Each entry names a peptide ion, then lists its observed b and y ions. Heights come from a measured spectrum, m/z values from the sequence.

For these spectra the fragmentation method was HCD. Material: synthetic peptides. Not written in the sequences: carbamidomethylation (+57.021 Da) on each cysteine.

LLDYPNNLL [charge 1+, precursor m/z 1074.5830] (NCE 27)
[570.3246, 100] (y5)|[943.4883, 50] (b8)|[830.4043, 21] (b7)|[505.2657, 9] (b4)|[716.3614, 8] (b6)|[359.2289, 1] (y3)|
[473.2718, 1] (y4)

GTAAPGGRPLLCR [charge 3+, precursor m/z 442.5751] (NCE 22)
[513.2873, 100] (y9++)|[584.3244, 35] (y11++)|[548.8058, 15] (y10++)|[301.1506, 7] (b4)|[159.0764, 4] (b2)|[230.1135, 4] (b3)|
[464.7609, 3] (y8++)|[436.2502, 1] (y7++)

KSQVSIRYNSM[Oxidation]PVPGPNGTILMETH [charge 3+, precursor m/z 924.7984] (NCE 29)
[753.8903, 100] (b13++)|[156.0768, 76] (y1)|[1266.6147, 74] (y12)|[633.8110, 71] (y12++)|[655.8297, 52] (b11++)|[704.3561, 24] (b12++)|
[257.1244, 21] (y2)|[1112.5405, 12] (y10)|[556.7739, 11] (y10++)|[630.2916, 11] (y5)|[517.2075, 9] (y4)|[743.3756, 8] (y6)|
[1310.6521, 8] (b11)|[386.1670, 6] (y3)|[582.3120, 6] (b10++)|[830.9274, 6] (b15++)|[901.4448, 6] (y8)|[1169.5619, 6] (y11)|
[1506.7733, 6] (b13)|[443.2613, 5] (b4)|[585.2846, 5] (y11++)|[731.8716, 5] (y14++)|[799.4785, 5] (b7)|[1015.4877, 5] (y9)|
[1076.5847, 5] (b9)|[216.1343, 3] (b2)|[802.4167, 3] (b14++)|[1072.0519, 3] (b20++)|[1258.6354, 3] (b23++)

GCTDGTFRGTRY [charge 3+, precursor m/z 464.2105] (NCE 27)
[587.2860, 100] (y10++)|[479.2487, 36] (y8++)|[536.7621, 32] (y9++)|[218.0594, 13] (b2)|[400.2141, 2] (y6++)|[450.7379, 2] (y7++)|
[182.0812, 1] (y1)|[496.2514, 1] (y4)

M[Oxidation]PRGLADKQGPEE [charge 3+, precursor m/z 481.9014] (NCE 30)
[148.0604, 100] (y1)|[648.8219, 53] (b12++)|[571.3021, 51] (b5)|[535.7742, 45] (b10++)|[757.3661, 28] (b7)|[802.3577, 23] (y7)|
[642.3392, 21] (b6)|[286.1547, 14] (b5++)|[374.1558, 13] (y3)|[687.3308, 13] (y6)|[873.3948, 12] (y8)|[321.6732, 10] (b6++)|
[431.1772, 10] (y4)|[379.1867, 9] (b7++)|[458.2180, 8] (b4)|[584.3006, 6] (b11++)|[885.4611, 6] (b8)|[443.2342, 5] (b8++)|
[559.2358, 5] (y5)|[277.1030, 4] (y2)|[401.1966, 3] (b3)|[600.3044, 3] (y11++)|[229.6126, 2] (b4++)|[401.6825, 2] (y7++)|
[437.2010, 2] (y8++)|[1013.5197, 2] (b9)

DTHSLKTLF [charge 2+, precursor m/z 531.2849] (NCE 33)
[423.2476, 100] (y7++)|[166.0863, 91] (y1)|[441.1729, 50] (b4)|[354.1408, 45] (b3)|[783.3995, 41] (b7)|[279.1703, 39] (y2)|
[708.4291, 39] (y6)|[448.7455, 35] (b8++)|[554.2569, 35] (b5)|[682.3519, 28] (b6)|[392.2034, 24] (b7++)|[473.7715, 21] (y8++)|
[508.3130, 18] (y4)|[845.4880, 16] (y7)|[621.3970, 13] (y5)|[896.4836, 12] (b8)|[217.0819, 10] (b2)|[380.2180, 4] (y3)

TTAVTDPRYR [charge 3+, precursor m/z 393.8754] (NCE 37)
[296.1717, 100] (y4++)|[338.1823, 6] (y2)|[591.3362, 5] (y4)|[175.1190, 4] (y1)|[489.2618, 4] (y8++)|[203.1026, 3] (b2)|
[247.6453, 2] (y3++)|[453.7432, 2] (y7++)|[274.1397, 1] (b3)

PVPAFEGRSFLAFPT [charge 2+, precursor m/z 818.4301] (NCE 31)
[217.1183, 100] (y2)|[1439.7318, 23] (y13)|[1419.7419, 21] (b13)|[197.1284, 16] (b2)|[1272.6736, 16] (b12)|[364.1867, 13] (y3)|
[636.8404, 5] (b12++)|[995.5309, 4] (y9)|[1271.6418, 4] (y11)|[601.3218, 3] (b11++)|[1124.5735, 3] (y10)|[1201.6365, 3] (b11)|
[1088.5524, 2] (b10)|[1342.6790, 2] (y12)|[120.0655, 1] (y1)|[294.1812, 1] (b3)|[641.3293, 1] (b6)|[720.3695, 1] (y13++)|
[854.4519, 1] (b8)

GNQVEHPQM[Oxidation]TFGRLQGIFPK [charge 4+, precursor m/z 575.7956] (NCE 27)
[667.6840, 100] (y17+++)|[634.6612, 91] (y16+++)|[818.4374, 64] (y14++)|[710.3702, 59] (y18+++)|[591.6470, 38] (y15+++)|[545.9607, 35] (y14+++)|
[172.0717, 32] (b2)|[244.1656, 29] (y2)|[300.1302, 25] (b3)|[632.3641, 19] (y11++)|[508.3060, 16] (y9++)|[581.8402, 16] (y10++)|
[705.8818, 11] (y12++)|[399.1987, 8] (b4)|[147.1128, 5] (y1)|[391.2340, 5] (y3)|[886.9669, 5] (y15++)|[769.9110, 2] (y13++)|
[951.4882, 2] (y16++)

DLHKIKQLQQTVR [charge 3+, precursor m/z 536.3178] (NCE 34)
[621.3881, 100] (y10++)|[175.1190, 98] (y1)|[503.2936, 91] (y4)|[631.3522, 82] (y5)|[366.1772, 69] (b3)|[432.2585, 56] (b7++)|
[744.4363, 51] (y6)|[689.9175, 47] (y11++)|[375.2350, 44] (y3)|[500.7986, 44] (y8++)|[557.3406, 40] (y9++)|[872.4948, 24] (y7)|
[494.2722, 22] (b4)|[274.1874, 11] (y2)|[552.8298, 11] (b9++)|[1000.5898, 11] (y8)|[229.1183, 9] (b2)|[1113.6738, 7] (y9)|
[316.1797, 4] (y5++)|[368.2292, 4] (b6++)|[372.7218, 4] (y6++)|[735.4512, 4] (b6)|[863.5098, 2] (b7)

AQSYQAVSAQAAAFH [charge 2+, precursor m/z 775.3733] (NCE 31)
[802.3842, 100] (y8)|[200.1030, 86] (b2)|[972.4897, 72] (y10)|[156.0768, 65] (y1)|[901.4526, 57] (y9)|[287.1350, 48] (b3)|
[303.1452, 37] (y2)|[374.1823, 34] (y3)|[450.1983, 32] (b4)|[1100.5483, 32] (y11)|[445.2194, 29] (y4)|[516.2565, 27] (y5)|
[715.3522, 26] (y7)|[1350.6437, 25] (y13)|[644.3151, 16] (y6)|[1263.6117, 13] (y12)|[649.2940, 12] (b6)|[578.2569, 11] (b5)|
[748.3624, 6] (b7)|[835.3945, 3] (b8)|[906.4316, 3] (b9)

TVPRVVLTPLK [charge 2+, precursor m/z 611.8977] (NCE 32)
[866.5458, 100] (b8)|[357.2496, 95] (y3)|[147.1128, 71] (y1)|[511.8397, 44] (y9++)|[1076.6826, 37] (b10)|[1022.6721, 28] (y9)|
[201.1234, 26] (b2)|[765.4981, 25] (b7)|[458.2973, 15] (y4)|[260.1969, 14] (y2)|[652.4141, 11] (b6)|[433.7766, 6] (b8++)|
[482.3029, 5] (b9++)|[454.2773, 4] (b4)|[553.3456, 3] (b5)|[571.3813, 3] (y5)|[326.7107, 2] (b6++)|[383.2527, 2] (b7++)|
[561.3739, 2] (y10++)|[670.4498, 2] (y6)|[769.5182, 2] (y7)

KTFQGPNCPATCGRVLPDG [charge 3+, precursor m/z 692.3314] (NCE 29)
[288.1190, 100] (y3)|[894.4376, 72] (b16++)|[974.4724, 49] (y9)|[873.4247, 29] (y8)|[467.2160, 26] (b8++)|[1142.5623, 24] (y11)|
[773.3940, 21] (b7)|[837.8956, 20] (b15++)|[933.4247, 20] (b8)|[713.3940, 15] (y7)|[571.7848, 13] (y11++)|[788.3614, 11] (b14++)|
[1045.5095, 10] (y10)|[387.2007, 9] (b7++)|[191.0663, 7] (y2)|[401.2031, 7] (y4)|[505.2769, 7] (b4)|[562.2984, 7] (b5)|
[230.1499, 6] (b2)|[1101.5146, 5] (b10)|[377.2183, 4] (b3)|[601.7848, 2] (b11++)

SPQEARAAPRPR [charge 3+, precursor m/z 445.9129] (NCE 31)
[576.3232, 100] (y10++)|[512.2939, 56] (y9++)|[185.0921, 34] (b2)|[447.7727, 34] (y8++)|[175.1190, 29] (y1)|[624.8496, 29] (y11++)|
[525.3256, 17] (y4)|[334.2036, 12] (y6++)|[406.2065, 10] (b8++)